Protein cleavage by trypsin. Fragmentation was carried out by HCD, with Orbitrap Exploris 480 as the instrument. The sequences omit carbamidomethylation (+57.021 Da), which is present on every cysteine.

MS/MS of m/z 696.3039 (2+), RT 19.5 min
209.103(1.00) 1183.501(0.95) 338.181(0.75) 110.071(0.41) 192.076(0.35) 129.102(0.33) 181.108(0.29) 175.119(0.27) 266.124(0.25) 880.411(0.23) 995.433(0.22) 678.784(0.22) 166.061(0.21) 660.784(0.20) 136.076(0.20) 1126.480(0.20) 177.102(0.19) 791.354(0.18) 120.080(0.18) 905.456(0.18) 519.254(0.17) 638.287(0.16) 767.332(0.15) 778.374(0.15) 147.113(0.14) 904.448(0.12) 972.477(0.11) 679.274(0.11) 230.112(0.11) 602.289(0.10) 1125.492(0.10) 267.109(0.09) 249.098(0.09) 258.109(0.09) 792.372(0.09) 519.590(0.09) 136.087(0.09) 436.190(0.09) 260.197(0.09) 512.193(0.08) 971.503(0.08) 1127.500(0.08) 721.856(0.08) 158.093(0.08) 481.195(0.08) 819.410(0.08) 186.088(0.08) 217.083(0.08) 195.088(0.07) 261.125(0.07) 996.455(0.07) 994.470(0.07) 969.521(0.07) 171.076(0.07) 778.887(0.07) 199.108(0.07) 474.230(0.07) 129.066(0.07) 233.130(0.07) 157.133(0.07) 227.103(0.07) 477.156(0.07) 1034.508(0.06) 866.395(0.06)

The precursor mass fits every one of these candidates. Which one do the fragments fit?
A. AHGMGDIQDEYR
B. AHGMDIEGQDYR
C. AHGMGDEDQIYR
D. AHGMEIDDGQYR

Answer: B

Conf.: 99%
Annotation: y1 (175.119), y2 (338.181), y5 (638.287), y6 (767.332), y7 (880.411), y8 (995.433), y9 (1126.480), y10 (1183.501), y11^2 (660.784), b2 (209.103), b3 (266.124), b5 (512.193), y1-NH3 (158.093), a2 (181.108), int(GQ) (186.088), int(HG) (195.088), Imm-H (110.071), Imm-Y (136.076)